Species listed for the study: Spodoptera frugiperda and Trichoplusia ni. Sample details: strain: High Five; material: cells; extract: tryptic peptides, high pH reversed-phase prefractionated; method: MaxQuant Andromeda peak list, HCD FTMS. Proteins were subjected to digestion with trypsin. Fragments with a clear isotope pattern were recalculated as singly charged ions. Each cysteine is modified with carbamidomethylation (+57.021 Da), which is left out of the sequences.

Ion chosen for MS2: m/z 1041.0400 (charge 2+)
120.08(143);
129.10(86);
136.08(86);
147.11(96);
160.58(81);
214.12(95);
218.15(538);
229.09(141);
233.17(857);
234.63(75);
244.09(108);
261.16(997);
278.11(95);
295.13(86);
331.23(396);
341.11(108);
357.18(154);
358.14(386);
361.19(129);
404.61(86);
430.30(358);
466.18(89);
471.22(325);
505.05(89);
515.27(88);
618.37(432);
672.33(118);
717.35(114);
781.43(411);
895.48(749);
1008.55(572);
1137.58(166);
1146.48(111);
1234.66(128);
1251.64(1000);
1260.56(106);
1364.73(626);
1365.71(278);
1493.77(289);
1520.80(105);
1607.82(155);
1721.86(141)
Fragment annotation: 147.11 y1+ +K; 218.15 y2+ +A; 331.23 y3+ +I; 430.30 y4+ +V; 618.37 y6+ +GM; 781.43 y7+ +Y; 895.48 y8+ +N; 1008.55 y9+ +I; 1251.64 y11+ +NE; 1364.73 y12+ +L; 1493.77 y13+ +E; 1607.82 y14+ +N; 1721.86 y15+ +N; 261.16 b2+ +IF; 717.35 b6+; 129.10 y1-H2O+; 233.17 a2+; 214.12 VN internal; 229.09 NN internal; 244.09 NE internal; 278.11 NY internal; 357.18 NEL internal; 358.14 NNE internal; 361.19 FVN internal; 466.18 NYGM internal; 120.08 imm(F); 136.08 imm(Y)
Proposed peptides:
- IFVNNELNEINYGMVIAK (almost certain, 99%)
Modifications: none | Formula: C94H149N23O28S | Monoisotopic mass: 2080.0663 Da | Error: -0.4 ppm | Backbone bonds with an ion: 14 of 17 | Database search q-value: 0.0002 | From protein: Probable methyltransferase-like protein 15 homolog (LOC113492471, A0A7E5VBQ0) | Protein positions: 334-351 | Observed mass: 2080.065 Da